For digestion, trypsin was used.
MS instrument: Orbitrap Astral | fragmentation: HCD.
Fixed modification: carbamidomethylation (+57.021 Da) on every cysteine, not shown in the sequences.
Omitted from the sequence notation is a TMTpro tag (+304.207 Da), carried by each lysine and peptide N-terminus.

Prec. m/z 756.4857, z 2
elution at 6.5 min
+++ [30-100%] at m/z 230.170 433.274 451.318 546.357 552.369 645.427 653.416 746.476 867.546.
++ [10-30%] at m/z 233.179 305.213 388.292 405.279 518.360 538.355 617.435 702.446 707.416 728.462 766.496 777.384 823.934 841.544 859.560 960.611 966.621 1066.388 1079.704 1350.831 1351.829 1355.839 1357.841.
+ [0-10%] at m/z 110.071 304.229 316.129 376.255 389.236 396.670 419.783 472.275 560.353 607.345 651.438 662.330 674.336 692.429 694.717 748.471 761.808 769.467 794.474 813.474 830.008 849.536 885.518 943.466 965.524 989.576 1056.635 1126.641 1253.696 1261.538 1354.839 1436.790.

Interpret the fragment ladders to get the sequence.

From precursor m/z 756.4857 and charge 2+, the neutral mass comes to 1510.957 Da.

In the y series, reading runs from the C-terminus and begins at water plus a proton (19.018):
y1 451.318: +432.300 = K(+304.21)
y2 552.369: +101.051 = T
y3 653.416: +101.047 = T
y4 766.496: +113.080 = L/I
y5 867.546: +101.050 = T
y6 966.621: +99.075 = V
y7 1079.704: +113.083 = L/I
Subtracting the last y ion from MH+: 432.26 = Q with the terminal +304.21

The b ladder begins at 1.007 (a proton) and is read from the N-terminus:
b1 433.274: +432.267 = Q with the terminal +304.21
b2 546.357: +113.083 = L/I
b3 645.427: +99.070 = V
b4 746.476: +101.049 = T
b5 859.560: +113.084 = L/I
b6 960.611: +101.051 = T
(MH+ - H2O) less the final b ion: 533.34 = a gap that fits K(+304.21) + T (order open)

This spectrum was matched to QLVTITTK, which has a computed mass of 1510.958 Da. The steps do not tell L from I, so the letters chosen there are not shown by the ladders.

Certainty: 0.99
Labelled peaks:
tag ion: 305.213
a1: 405.279
b1: 433.274
y1: 451.318
a2: 518.360
b2: 546.357
y2: 552.369
a3: 617.435
b3: 645.427
y3: 653.416
b4-H2O: 728.462
b4: 746.476
y4: 766.496
b5-H2O: 841.544
y5-H2O: 849.536
b5: 859.560
y5: 867.546
b6: 960.611
y6: 966.621
y7: 1079.704